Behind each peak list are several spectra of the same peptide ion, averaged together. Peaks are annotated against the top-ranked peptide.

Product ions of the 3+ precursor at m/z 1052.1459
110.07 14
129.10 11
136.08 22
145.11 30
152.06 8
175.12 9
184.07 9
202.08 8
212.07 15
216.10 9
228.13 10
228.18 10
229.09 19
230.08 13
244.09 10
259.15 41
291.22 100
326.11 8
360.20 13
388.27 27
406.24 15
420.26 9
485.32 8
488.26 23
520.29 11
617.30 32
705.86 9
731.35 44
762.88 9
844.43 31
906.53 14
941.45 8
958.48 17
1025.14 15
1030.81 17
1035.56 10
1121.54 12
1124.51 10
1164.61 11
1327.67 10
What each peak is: 291.22 [y(1)], 406.24 [y(2)], 520.29 [y(3)], 906.53 [y(5)], 1035.56 [y(6)], 1164.61 [y(7)], 1327.67 [y(8)], 259.15 [b(1)], 360.20 [b(2)], 488.26 [b(3)], 617.30 [b(4)], 731.35 [b(5)], 844.43 [b(6)], 958.48 [b(7)], 1121.54 [b(8)], 941.45 [b(7)-NH3], 1030.81 [p-CH4SO+++], 202.08 [int(DN-CO)], 216.10 [int(NT)], 228.13 [int(NL)], 230.08 [int(DN)], 244.09 [int(EN)], 136.08 [Y immonium], 145.11 [tag ion]
Candidates:
1) [+144.1021]-NTQENLNYDDNTNM[+15.9949]YEENK[+144.1021]NDK[+144.1021]	very strong, 99%
Mods: an iTRAQ 4-plex tag on the N-terminus, oxidation on M14, an iTRAQ 4-plex tag on K19 and an iTRAQ 4-plex tag on K22; Molecular formula: C121[13C]9H200N35[15N]3O51S; Theoretical neutral mass: 3153.4158 Da; Share of listed intensity explained: 73%; Cleavages seen: 15 of 21; Stretches of unproven order: D9-M14, N18-K19

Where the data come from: The analysed material came from Plasmodium falciparum. Peptide fragmentation: HCD.